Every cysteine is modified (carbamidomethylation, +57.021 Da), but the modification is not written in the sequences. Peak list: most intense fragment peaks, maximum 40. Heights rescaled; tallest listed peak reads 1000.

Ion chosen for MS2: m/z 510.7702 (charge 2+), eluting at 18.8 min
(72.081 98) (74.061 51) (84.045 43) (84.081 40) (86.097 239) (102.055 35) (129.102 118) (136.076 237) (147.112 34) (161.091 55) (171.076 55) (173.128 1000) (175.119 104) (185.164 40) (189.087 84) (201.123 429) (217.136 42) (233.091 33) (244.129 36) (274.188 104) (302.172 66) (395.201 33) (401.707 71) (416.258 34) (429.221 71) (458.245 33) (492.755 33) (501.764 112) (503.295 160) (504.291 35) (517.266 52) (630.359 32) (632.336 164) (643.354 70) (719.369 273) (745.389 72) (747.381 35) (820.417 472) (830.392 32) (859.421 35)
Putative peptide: SLTSESQLR
Probability: 99%
Modifications: none | Protein match: Mitochondrial enolase superfamily member 1 (PSYICH_LOCUS1405, A0A9P0G2T3) | Protein positions: 194-202 | Organism: Psylliodes chrysocephalus | Order not fixed by the main ion series: S1-L2, Q7-L8
Peak identities:
175.119 → y1 +R
416.258 → y3 +QL
503.295 → y4 +S
632.336 → y5 +E
719.369 → y6 +S
820.417 → y7 +T
201.123 → b2 +SL
302.172 → b3 +T
401.707 → y7-H2O++
458.245 → y8-H2O++
173.128 → a2
501.764 → precursor-H2O++
161.091 → int. TS-CO
171.076 → int. TS-H2O
189.087 → int. TS
74.061 → Imm-T
84.045 → Imm-E-H2O
86.097 → Imm-L/I
102.055 → Imm-E

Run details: Organism of origin: Psylliodes chrysocephalus. The enzyme used for digestion was trypsin. Fragmentation by HCD; spectra measured on Q Exactive.